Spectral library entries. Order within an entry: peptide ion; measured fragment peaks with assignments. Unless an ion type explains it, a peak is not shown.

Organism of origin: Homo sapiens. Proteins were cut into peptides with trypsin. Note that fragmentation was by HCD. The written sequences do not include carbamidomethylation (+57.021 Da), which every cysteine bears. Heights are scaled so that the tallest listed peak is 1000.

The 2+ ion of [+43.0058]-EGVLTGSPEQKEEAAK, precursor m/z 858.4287
129.102 (I=356) "y(1)-H2O"
130.086 (I=58) "y(1)-NH3"
147.113 (I=209) "y(1)"
173.055 (I=336) "b(1)"
187.144 (I=46) "LT-CO internal"
215.138 (I=106) "LT internal"
218.150 (I=91) "y(2)"
230.076 (I=564) "b(2)"
240.134 (I=136) "KE-H2O internal"
257.160 (I=98) "QK internal"
258.144 (I=121) "KE internal"
301.150 (I=635) "a(3)"
329.145 (I=1000) "b(3)"
355.160 (I=122) "PEQ internal"
359.189 (I=51) "LTGS internal"
418.229 (I=105) "y(4)"
442.229 (I=232) "b(4)"
483.256 (I=60) "PEQK internal"
515.263 (I=132) "y(9)²⁺"
529.262 (I=59) "y(5)-H2O"
547.271 (I=119) "y(5)"
558.779 (I=113) "y(10)²⁺"
628.805 (I=105) "y(12)-H2O²⁺"
675.365 (I=114) "y(6)"
694.355 (I=170) "y(13)²⁺"
803.423 (I=84) "y(7)"
1029.521 (I=423) "y(9)"
1116.542 (I=103) "y(10)"
1173.569 (I=390) "y(11)"
1257.589 (I=105) "y(12)-NH3"
1274.611 (I=368) "y(12)"
1387.703 (I=359) "y(13)"
Probability correct: 99%

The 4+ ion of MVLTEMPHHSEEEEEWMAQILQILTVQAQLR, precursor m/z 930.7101
416.261 (I=92) "y(3)"
487.299 (I=308) "y(4)"
615.357 (I=339) "y(5)"
714.423 (I=422) "y(6)"
815.471 (I=794) "y(7)"
840.365 (I=63) "b(14)²⁺"
840.863 (I=72) "b(14)²⁺ 13C"
904.871 (I=315) "b(15)²⁺"
928.555 (I=1000) "y(8)"
997.917 (I=284) "b(16)²⁺"
1041.643 (I=331) "y(9)"
1063.433 (I=227) "b(17)²⁺"
1098.953 (I=184) "b(18)²⁺"
1162.986 (I=406) "b(19)²⁺"
1169.706 (I=407) "y(10)"
1219.545 (I=106) "b(20)²⁺"
1282.798 (I=109) "y(11)"
Probability correct: 99%

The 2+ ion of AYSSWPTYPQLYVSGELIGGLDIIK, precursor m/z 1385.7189
136.076 (I=112) "imm Y"
147.113 (I=46) "y(1)"
159.092 (I=97) "imm W"
181.097 (I=103) "PT-H2O internal"
199.108 (I=60) "PT internal"
207.113 (I=87) "a(2)"
226.119 (I=87) "PQ internal"
235.108 (I=152) "b(2)"
260.197 (I=79) "y(2)"
274.120 (I=44) "SW internal"
304.130 (I=45) "b(3)-H2O"
322.140 (I=83) "b(3)"
339.203 (I=93) "PQL internal"
344.160 (I=181) "PTY-H2O internal"
361.150 (I=48) "SSW internal"
362.171 (I=115) "PTY internal"
373.281 (I=59) "y(3)"
391.161 (I=211) "b(4)-H2O"
409.172 (I=64) "b(4)"
488.308 (I=104) "y(4)"
567.257 (I=309) "a(5)"
577.241 (I=330) "b(5)-H2O"
587.279 (I=61) "PTYPQ internal"
595.251 (I=160) "b(5)"
658.413 (I=94) "y(6)"
674.291 (I=47) "b(6)-H2O"
700.367 (I=112) "PTYPQL internal"
715.435 (I=474) "y(7)"
775.344 (I=90) "b(7)-H2O"
793.349 (I=53) "b(7)"
828.519 (I=155) "y(8)"
908.015 (I=154) "y(17)²⁺"
938.404 (I=233) "b(8)-H2O"
941.608 (I=136) "y(9)"
989.550 (I=86) "y(18)²⁺"
1070.650 (I=38) "y(10)"
1080.080 (I=38) "y(20)-NH3²⁺"
1088.600 (I=369) "y(20)²⁺"
1127.669 (I=174) "y(11)"
1181.649 (I=107) "y(21)²⁺"
1214.701 (I=428) "y(12)"
1313.766 (I=255) "y(13)"
1476.832 (I=279) "y(14)"
1589.911 (I=123) "y(15)"
1815.028 (I=1000) "y(17)"
1978.103 (I=69) "y(18)"
2176.192 (I=196) "y(20)"
2177.196 (I=297) "y(20) 13C"
Probability correct: 99%

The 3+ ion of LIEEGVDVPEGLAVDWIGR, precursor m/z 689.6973
143.118 (I=244) "GL-CO internal"
157.098 (I=94) "GV internal"
158.092 (I=189) "y(1)-NH3"
159.092 (I=639) "imm W"
169.061 (I=36) "EG-H2O internal"
171.113 (I=144) "GL internal"
175.119 (I=562) "y(1)"
187.071 (I=53) "EG internal"
197.130 (I=116) "VP internal"
199.108 (I=329) "PE-CO internal"
199.181 (I=440) "a(2)"
215.116 (I=103) "y(2)-NH3"
215.140 (I=186) "IE-CO internal"
227.103 (I=394) "PE internal"
227.176 (I=230) "b(2)"
232.141 (I=208) "y(2)"
241.082 (I=109) "EE-H2O internal"
242.150 (I=43) "GLA internal"
243.133 (I=164) "IE internal"
259.092 (I=94) "EE internal"
266.115 (I=86) "PEG-H2O internal"
268.131 (I=32) "EGV-H2O internal"
272.125 (I=149) "GVD internal"
274.119 (I=148) "DW-CO internal"
284.125 (I=532) "PEG internal"
286.141 (I=115) "EGV internal"
298.105 (I=80) "EEG-H2O internal"
302.114 (I=150) "DW internal"
316.114 (I=98) "EEG internal"
328.195 (I=150) "y(3)-NH3"
345.225 (I=135) "y(3)"
415.186 (I=83) "EEGV internal"
468.245 (I=34) "PEGLA internal"
472.223 (I=37) "AVDW internal"
514.273 (I=45) "y(4)-NH3"
531.305 (I=1000) "y(4)"
646.332 (I=433) "y(5)"
745.402 (I=292) "y(6)"
756.381 (I=102) "b(7)"
816.439 (I=367) "y(7)"
986.552 (I=227) "y(9)"
1115.582 (I=32) "y(10)"
1212.629 (I=92) "y(11)"
Probability correct: 99%

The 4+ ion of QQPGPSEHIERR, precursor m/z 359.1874
101.071 (I=163) "a(1)"
102.055 (I=123) "imm E"
110.072 (I=926) "imm H"
112.087 (I=152) "imm R-NH3"
157.108 (I=75) "y(1)-H2O"
158.092 (I=182) "y(1)-NH3"
175.119 (I=1000) "y(1)"
239.114 (I=398) "b(2)-H2O"
240.097 (I=129) "b(2)-NH3"
242.113 (I=98) "GPS internal"
331.221 (I=120) "y(2)"
341.851 (I=84) "y(8)³⁺"
347.194 (I=103) "y(5)-NH3²⁺"
354.141 (I=71) "SEH internal"
355.706 (I=262) "y(5)²⁺"
393.188 (I=218) "b(4)-H2O"
420.226 (I=78) "y(6)²⁺"
443.236 (I=105) "y(3)-NH3"
463.744 (I=554) "y(7)²⁺"
512.270 (I=271) "y(8)²⁺"
531.776 (I=79) "y(9)-H2O²⁺"
532.270 (I=121) "y(9)-NH3²⁺"
540.781 (I=574) "y(9)²⁺"
556.319 (I=180) "y(4)-NH3"
589.309 (I=90) "y(10)²⁺"
Probability correct: 99%